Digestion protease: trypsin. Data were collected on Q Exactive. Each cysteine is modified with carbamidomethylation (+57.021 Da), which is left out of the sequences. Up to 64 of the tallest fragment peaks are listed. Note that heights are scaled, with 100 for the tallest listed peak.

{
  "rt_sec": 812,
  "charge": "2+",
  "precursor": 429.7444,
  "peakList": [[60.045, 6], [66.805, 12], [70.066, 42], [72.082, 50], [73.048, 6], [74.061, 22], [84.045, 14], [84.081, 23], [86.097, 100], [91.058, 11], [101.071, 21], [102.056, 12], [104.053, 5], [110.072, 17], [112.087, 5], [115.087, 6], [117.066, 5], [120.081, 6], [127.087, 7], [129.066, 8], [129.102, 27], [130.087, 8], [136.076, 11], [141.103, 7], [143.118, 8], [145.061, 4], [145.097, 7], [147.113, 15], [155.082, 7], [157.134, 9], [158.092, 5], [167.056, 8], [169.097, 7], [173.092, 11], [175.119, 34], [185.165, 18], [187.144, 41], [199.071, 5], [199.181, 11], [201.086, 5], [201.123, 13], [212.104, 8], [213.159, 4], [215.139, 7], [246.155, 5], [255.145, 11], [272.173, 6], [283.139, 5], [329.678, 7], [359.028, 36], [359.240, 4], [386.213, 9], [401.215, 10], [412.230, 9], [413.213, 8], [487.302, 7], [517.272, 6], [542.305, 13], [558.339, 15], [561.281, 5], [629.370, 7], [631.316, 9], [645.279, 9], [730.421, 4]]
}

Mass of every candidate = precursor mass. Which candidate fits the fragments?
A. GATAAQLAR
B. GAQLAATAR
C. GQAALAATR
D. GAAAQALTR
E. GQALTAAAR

(A)
For the b and y ions, the match counts are 8 for A, 4 for B, 1 for C, 3 for D and 2 for E.

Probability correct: 99%
Interpreted peaks:
y1 175.119
y2 246.155
y3 359.240
y4 487.302
y5 558.339
y6 629.370
y7 730.421
b2 129.066
y1-NH3 158.092
b3-H2O 212.104
b4-H2O 283.139
a2 101.071
Imm-T 74.061
Imm-Q-NH3 84.045
Imm-L/I 86.097
Imm-R-NH3 112.087